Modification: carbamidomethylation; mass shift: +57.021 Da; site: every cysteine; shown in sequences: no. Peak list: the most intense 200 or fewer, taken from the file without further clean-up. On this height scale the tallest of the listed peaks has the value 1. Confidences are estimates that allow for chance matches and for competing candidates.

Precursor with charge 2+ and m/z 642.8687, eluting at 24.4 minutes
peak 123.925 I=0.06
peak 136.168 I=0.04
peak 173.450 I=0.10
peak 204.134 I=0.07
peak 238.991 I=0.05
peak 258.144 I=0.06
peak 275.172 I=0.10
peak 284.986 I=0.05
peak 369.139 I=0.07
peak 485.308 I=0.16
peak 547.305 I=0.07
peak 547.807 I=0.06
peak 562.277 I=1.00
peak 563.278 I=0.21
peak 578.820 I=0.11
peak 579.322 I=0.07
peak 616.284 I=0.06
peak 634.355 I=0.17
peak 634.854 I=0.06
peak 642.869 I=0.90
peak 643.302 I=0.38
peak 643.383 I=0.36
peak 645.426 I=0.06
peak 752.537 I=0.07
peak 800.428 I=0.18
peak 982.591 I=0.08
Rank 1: RKEEEKPLQK
Confidence: tentative, 60%
Observed mass: 1283.723 Da
Assignments: 275.172 = y2 | 485.308 = y4 | 800.428 = b6 | 258.144 = y2-NH3 | 634.355 = prec-NH3^2 | 642.869 = prec^2 | 634.854 = prec-NH3^2 iso1

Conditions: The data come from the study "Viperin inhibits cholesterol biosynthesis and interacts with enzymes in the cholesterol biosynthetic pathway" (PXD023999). In terms of species, the sample is from Homo sapiens. Experimental condition: strain: HEK293T; material: cells; genotype: 3x-FLAG empty vector; treatment: anti-FLAG pull-down; extract: anti-FLAG immunoprecipitation. Proteins were proteolysed with trypsin. Instrument: Orbitrap Fusion; fragmentation: HCD.